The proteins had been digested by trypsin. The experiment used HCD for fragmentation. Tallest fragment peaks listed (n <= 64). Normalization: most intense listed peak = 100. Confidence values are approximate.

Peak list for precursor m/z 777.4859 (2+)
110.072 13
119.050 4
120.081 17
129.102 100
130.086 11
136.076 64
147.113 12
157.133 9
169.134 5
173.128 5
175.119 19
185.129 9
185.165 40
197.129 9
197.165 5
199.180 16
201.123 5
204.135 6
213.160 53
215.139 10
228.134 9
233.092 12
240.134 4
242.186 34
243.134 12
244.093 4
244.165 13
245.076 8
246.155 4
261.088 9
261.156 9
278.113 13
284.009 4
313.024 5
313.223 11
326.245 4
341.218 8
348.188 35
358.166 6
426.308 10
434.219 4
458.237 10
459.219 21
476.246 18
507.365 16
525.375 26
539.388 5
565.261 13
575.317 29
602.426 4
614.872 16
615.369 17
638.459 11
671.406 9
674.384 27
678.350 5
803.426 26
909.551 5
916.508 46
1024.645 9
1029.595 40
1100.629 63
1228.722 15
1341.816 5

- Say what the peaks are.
  129.102 is y1-H2O | 130.086 is y1-NH3 | 147.113 is y1 | 157.133 is internal-AL-CO | 185.129 is internal-AL | 185.165 is a2 | 204.135 is y2 | 213.160 is b2 | 215.139 is internal-LE-CO | 228.134 is internal-VQ | 242.186 is internal-IK | 243.134 is internal-LE | 261.156 is y3 | 313.223 is internal-IKA | 326.245 is b3 | 348.188 is y4 | 426.308 is internal-IKAL | 458.237 is y5-H2O | 459.219 is y5-NH3 | 476.246 is y5 | 507.365 is b5-H2O | 525.375 is b5 | 575.317 is y6 | 614.872 is y12++ | 615.369 is y12++ isotope | 638.459 is b6 | 671.406 is y13++ | 674.384 is y7 | 803.426 is y8 | 916.508 is y9 | 1029.595 is y10 | 1100.629 is y11 | 1228.722 is y12 | 1341.816 is y13

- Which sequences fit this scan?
  LVIKALLEVVQSGGK
Reliability: 99%

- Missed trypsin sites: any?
  Missed cleavages: 1; C-terminal to K4.

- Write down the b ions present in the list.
  b2, b3, b5 and b6.

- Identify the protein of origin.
  Proteasome subunit alpha type-7 (PSMA7, O14818), residues 190 to 204.

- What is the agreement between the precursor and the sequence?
  Error in ppm: +1.3 (calculated m/z 777.4849).